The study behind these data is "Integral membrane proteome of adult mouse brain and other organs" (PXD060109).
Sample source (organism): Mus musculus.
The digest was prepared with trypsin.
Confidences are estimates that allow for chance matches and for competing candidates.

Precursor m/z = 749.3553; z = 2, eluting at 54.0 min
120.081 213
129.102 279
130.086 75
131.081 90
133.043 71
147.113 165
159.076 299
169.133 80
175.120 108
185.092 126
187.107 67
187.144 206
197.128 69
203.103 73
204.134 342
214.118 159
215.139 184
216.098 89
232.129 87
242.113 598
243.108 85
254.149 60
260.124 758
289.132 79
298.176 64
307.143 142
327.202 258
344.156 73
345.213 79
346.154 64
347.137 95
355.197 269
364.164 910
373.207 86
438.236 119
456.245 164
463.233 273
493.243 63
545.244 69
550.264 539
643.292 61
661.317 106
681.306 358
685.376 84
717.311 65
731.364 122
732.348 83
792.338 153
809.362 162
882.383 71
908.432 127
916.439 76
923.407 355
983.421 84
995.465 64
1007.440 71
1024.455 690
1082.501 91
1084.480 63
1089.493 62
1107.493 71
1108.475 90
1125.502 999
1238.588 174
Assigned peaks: 204.134 [y1] | 364.164 [y2] | 463.233 [y3] | 550.264 [y4] | 681.306 [y5] | 809.362 [y6] | 923.407 [y7] | 1024.455 [y8] | 1125.502 [y9] | 1238.588 [y10] | 159.076 [b2] | 260.124 [b3] | 373.207 [b4] | 187.107 [y1-NH3] | 346.154 [y2-H2O] | 347.137 [y2-NH3] | 792.338 [y6-NH3] | 1107.493 [y9-H2O] | 1108.475 [y9-NH3] | 661.317 [y11-H2O++] | 242.113 [b3-H2O] | 355.197 [b4-H2O] | 456.245 [b5-H2O] | 131.081 [a2] | 232.129 [a3] | 345.213 [a4] | 185.092 [int TT-H2O] | 187.144 [int TL-CO] | 197.128 [int TL-H2O] | 203.103 [int TT] | 215.139 [int TL] | 216.098 [int TN] | 243.108 [int NQ] | 344.156 [int TNQ] | 133.043 [Imm-C(cam)]
Top candidate: TGTLTTNQMSVC[Carbamidomethyl]K[Carbamidomethyl], weak, 55%; alternatively TGTLTTNQM[Carbamidomethyl]SVC[Carbamidomethyl]K, very weak, 5%
Neutral mass: 1496.696 Da